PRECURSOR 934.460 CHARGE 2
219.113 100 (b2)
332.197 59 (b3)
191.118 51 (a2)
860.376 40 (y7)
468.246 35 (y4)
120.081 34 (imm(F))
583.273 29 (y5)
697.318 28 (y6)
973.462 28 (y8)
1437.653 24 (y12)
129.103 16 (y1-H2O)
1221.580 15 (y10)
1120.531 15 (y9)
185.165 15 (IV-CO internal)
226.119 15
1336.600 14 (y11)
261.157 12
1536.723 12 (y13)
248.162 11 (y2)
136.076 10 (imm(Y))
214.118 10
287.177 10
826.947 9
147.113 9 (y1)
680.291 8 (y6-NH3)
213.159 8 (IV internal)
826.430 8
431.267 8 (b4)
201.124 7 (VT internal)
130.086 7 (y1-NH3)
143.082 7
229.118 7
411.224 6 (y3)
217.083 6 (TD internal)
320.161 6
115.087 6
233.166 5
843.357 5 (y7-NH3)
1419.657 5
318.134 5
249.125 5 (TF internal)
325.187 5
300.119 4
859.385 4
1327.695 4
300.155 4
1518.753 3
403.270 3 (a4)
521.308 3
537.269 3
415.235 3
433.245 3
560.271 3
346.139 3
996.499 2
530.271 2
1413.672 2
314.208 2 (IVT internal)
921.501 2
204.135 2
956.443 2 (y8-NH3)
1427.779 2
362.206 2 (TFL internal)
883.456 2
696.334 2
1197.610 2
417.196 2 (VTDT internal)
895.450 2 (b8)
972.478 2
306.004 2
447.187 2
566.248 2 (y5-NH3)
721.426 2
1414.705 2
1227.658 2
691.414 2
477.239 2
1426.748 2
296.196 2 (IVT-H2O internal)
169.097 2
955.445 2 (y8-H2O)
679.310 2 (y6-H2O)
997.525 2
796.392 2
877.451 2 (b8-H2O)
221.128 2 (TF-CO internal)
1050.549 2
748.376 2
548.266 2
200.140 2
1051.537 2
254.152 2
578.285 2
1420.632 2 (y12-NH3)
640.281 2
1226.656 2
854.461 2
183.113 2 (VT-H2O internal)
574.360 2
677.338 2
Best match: AFIVTDTFLYNN(deam)GYTK (99%)
Elemental formula: C88H126N18O27 | Bond coverage: 14 of 15 | Protein match: Aldehyde-alcohol dehydrogenase (adhE1, Q184F6) | Position in protein: 486-501 | Taxon: Clostridioides difficile | Neutral mass: 1866.905 Da

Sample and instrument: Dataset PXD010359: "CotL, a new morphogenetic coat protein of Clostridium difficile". The sample derives from Clostridioides difficile 630. Recorded for this sample: strain: 630; material: spores; extract: total spore proteins, urea 8 M. The peptides come from proteins digested with trypsin. Run on Q Exactive HF, fragmented with HCD.